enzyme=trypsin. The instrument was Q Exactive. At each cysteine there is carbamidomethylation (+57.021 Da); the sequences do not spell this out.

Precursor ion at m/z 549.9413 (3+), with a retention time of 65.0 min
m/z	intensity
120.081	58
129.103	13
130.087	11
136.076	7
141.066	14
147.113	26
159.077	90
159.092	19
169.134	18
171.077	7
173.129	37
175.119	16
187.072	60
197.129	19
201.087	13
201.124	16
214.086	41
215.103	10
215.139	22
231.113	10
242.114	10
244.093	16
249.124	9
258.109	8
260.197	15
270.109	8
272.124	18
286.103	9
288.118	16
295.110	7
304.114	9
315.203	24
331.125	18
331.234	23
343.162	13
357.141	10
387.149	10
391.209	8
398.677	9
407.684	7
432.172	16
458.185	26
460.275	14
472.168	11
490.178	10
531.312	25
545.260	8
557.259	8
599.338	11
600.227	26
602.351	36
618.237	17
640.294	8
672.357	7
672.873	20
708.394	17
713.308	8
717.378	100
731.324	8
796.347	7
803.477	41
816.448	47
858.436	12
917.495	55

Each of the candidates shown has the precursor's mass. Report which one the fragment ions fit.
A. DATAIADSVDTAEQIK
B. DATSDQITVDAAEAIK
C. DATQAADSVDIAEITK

B, namely DATSDQITVDAAEAIK. Tally of matched b and y ions: 4 for A, 14 for B and 3 for C.

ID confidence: high
Ions assigned:
147.113  y1
260.197  y2
331.234  y3
460.275  y4
531.312  y5
602.351  y6
717.378  y7
816.448  y8
917.495  y9
187.072  b2
288.118  b3
490.178  b5
618.237  b6
731.324  b7
129.103  y1-H2O
130.087  y1-NH3
270.109  b3-H2O
357.141  b4-H2O
472.168  b5-H2O
600.227  b6-H2O
713.308  b7-H2O
159.077  a2
173.129  int TV-CO
197.129  int IT-H2O
201.087  int AE
201.124  int TV
215.103  int VD
215.139  int IT
244.093  int DQ
258.109  int DAA
272.124  int AAE
286.103  int TSD-H2O
304.114  int TSD
331.125  int SDQ
343.162  int AAEA
387.149  int DAAE
432.172  int TSDQ